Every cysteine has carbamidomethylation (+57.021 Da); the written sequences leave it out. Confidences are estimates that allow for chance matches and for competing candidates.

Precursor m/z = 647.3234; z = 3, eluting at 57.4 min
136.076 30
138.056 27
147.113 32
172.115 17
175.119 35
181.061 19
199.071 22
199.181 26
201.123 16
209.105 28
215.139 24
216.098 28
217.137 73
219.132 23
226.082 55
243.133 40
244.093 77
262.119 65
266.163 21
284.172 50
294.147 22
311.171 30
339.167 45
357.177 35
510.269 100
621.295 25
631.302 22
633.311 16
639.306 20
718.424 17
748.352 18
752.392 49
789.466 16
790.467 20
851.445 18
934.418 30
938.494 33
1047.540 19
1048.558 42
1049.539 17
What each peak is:
147.11,y1
284.17,y2
510.27,y4
639.31,y5
752.39,y6
938.49,y8
244.09,b2
357.18,b3
266.16,y2-H2O
621.30,y5-H2O
226.08,b2-H2O
339.17,b3-H2O
216.10,a2
215.14,IE-CO internal
243.13,IE internal
Proposed sequence: ENLIETSSQSVIEPEHK
Certainty: 0.99
Precursor error: -2.6 ppm
Bond coverage: 8 of 16
From protein: Reticulon (RTN4, A0ABI7VS56)
Residues: 769-785
Precursor neutral mass: 1938.948 Da
Stretches of unproven order: E1-N2, I4-Q9, S10-V11, P14-E15

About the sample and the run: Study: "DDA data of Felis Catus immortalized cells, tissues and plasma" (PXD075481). The biological source of the sample is Felis catus. Sample details: material: brain tissue; health: healthy. Digestion was done with trypsin. Instrument = Q Exactive HF; fragmentation = HCD.